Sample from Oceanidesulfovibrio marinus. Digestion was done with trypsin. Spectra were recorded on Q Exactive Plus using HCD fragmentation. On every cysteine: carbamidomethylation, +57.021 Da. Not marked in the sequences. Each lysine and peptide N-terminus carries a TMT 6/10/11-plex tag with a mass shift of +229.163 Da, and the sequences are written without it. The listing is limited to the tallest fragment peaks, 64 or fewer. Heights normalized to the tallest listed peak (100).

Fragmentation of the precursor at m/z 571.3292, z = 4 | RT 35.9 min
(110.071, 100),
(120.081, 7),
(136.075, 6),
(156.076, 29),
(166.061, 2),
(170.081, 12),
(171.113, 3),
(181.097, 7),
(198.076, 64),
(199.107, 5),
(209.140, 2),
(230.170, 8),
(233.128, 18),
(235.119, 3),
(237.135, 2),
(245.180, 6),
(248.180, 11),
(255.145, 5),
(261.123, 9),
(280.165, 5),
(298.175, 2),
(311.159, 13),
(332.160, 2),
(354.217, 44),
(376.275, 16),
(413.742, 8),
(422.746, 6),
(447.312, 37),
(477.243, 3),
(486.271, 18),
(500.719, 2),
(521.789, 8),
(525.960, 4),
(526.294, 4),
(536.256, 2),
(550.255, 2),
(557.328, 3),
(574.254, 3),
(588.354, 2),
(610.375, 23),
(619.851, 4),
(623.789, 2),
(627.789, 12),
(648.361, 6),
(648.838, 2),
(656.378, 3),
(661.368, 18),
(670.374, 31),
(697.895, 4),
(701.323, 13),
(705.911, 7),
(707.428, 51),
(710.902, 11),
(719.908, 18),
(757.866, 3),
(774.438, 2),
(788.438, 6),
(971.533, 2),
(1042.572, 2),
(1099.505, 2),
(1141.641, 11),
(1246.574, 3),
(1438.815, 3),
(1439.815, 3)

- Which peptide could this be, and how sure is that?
  DRELLDAVPTVHPYAK (high)

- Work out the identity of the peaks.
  {"376.275": "y1", "447.312": "y2", "610.375": "y3", "707.428": "y4", "354.217": "y4++", "422.746": "y5++", "656.378": "y10++", "971.533": "b6", "486.271": "b6++", "1042.572": "b7", "521.789": "b7++", "1141.641": "b8", "619.851": "b9++", "670.374": "b10++", "1438.815": "b11", "719.908": "b11++", "788.438": "b12++", "525.960": "b12+++", "661.368": "b10-H2O++", "710.902": "b11-H2O++", "171.113": "internal AV", "181.097": "internal PT-H2O", "199.107": "internal PT", "209.140": "internal VH-CO", "233.128": "internal PY-CO", "235.119": "internal HP", "237.135": "internal VH", "261.123": "internal PY", "280.165": "internal VPT-H2O", "298.175": "internal VPT", "332.160": "internal PYA", "110.071": "immonium H", "136.075": "immonium Y", "230.170": "tag ion", "526.294": "b12+++ isotope", "1439.815": "b11 isotope"}